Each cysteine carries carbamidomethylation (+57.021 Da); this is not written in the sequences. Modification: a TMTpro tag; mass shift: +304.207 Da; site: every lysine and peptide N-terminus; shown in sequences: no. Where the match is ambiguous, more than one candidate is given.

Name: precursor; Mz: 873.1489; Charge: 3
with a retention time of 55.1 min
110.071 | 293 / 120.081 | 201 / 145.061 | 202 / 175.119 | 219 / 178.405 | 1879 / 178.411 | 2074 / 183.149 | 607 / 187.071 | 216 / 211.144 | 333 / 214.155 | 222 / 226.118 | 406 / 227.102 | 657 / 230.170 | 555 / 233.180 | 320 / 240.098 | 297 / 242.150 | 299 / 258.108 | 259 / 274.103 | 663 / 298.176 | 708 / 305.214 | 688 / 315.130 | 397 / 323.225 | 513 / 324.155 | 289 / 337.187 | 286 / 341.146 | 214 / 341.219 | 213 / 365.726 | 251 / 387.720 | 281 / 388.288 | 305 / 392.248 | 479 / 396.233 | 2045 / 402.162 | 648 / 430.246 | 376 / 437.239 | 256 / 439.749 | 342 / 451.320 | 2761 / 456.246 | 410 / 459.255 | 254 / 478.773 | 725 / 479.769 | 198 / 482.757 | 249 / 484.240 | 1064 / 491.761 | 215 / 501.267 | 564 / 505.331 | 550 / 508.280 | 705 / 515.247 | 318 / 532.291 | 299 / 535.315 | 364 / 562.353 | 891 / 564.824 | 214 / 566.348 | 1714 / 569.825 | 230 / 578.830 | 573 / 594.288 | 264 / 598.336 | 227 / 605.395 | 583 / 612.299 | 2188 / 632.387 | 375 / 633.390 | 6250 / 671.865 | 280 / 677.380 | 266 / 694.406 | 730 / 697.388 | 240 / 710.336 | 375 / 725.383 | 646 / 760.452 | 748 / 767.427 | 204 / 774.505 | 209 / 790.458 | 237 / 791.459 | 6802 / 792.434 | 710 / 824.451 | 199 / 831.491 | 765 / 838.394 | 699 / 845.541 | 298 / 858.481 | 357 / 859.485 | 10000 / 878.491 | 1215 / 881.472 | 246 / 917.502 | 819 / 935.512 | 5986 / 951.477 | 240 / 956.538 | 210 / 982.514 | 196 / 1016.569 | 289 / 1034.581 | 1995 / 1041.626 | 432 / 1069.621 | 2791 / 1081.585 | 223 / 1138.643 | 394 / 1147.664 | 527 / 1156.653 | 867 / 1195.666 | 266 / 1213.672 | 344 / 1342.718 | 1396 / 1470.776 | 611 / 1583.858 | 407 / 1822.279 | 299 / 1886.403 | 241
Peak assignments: 451.320 -> y1; 566.348 -> y2; 694.406 -> y3; 791.459 -> y4; 396.233 -> y4^2; 878.491 -> y5; 439.749 -> y5^2; 935.512 -> y6; 1034.581 -> y7; 1147.664 -> y8; 392.248 -> b1; 505.331 -> b2; 562.353 -> b3; 633.390 -> b4; 859.485 -> b6; 956.538 -> b7; 1069.621 -> b8; 1156.653 -> b9; 1213.672 -> b10; 1342.718 -> b11; 1470.776 -> b12; 1583.858 -> b13; 677.380 -> y3-NH3; 387.720 -> y4-NH3^2; 917.502 -> y6-H2O; 459.255 -> y6-H2O^2; 1016.569 -> y7-H2O; 1138.643 -> b9-H2O; 1195.666 -> b10-H2O; 605.395 -> a4; 831.491 -> a6; 1041.626 -> a8; 145.061 -> int. SG; 183.149 -> int. PL-CO; 187.071 -> int. GE; 211.144 -> int. PL; 214.155 -> int. QL-CO; 226.118 -> int. PQ; 227.102 -> int. PE; 240.098 -> int. EQ-H2O; 242.150 -> int. QL; 258.108 -> int. EQ; 274.103 -> int. SGE; 298.176 -> int. PLS; 315.130 -> int. GEQ; 324.155 -> int. PEP; 341.146 -> int. PQD; 341.219 -> int. QLV; 402.162 -> int. SGEQ; 437.239 -> int. PEPL; 484.240 -> int. PLSGE; 612.299 -> int. PLSGEQ; 305.214 -> whole tag
Best match: SLGAPEPLSGEQLVGSPQDK, probability 99%
Modified residues: only the fixed ones
Elemental formula: C102[13C]14H191N25[15N]4O38
Monoisotopic mass: 2616.4256 Da
Mass error: -0.3 ppm
Bond coverage: 18 of 19
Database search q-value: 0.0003
Protein: DNA excision repair protein ERCC-6-like (ERCC6L, Q2NKX8)
Residues: 1173-1192

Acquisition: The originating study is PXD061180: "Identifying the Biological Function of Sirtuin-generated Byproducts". Species of origin: Homo sapiens. Sample conditions: strain: HCT116; material: cell lysate; extract: soluble fraction after 48-58 °C heat gradient; multiplexed treatments: water control, O-acetyl-ADP-ribose, ADP-ribose, nicotinamide, NAD, AMP (1 mM each). Proteins were cut into peptides with trypsin. The measurements used Orbitrap Fusion Lumos as the mass spectrometer and HCD for fragmentation.